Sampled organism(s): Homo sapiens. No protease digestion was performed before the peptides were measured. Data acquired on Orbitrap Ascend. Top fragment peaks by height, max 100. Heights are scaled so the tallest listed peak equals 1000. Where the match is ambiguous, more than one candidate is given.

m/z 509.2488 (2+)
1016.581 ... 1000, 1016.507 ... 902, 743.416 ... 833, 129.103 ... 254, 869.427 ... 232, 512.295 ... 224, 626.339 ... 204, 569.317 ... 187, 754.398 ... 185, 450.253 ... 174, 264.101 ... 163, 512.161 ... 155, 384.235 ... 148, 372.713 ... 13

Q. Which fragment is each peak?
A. y(2) +NM at 264.101, b(3) +RVQ at 384.235, b(5) +GA at 512.295, b(6) +G at 569.317, b(7) +G at 626.339, b(8) +Q at 754.398

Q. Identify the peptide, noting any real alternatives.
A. RVQGAGGQNM, 0.99

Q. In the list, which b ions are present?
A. b3, b5, b6, b7 and b8.

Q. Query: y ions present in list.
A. y2.

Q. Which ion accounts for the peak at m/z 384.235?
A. At m/z 384.235 the ion is b(3), which denotes the first 3 residues (RVQ), charge 1+.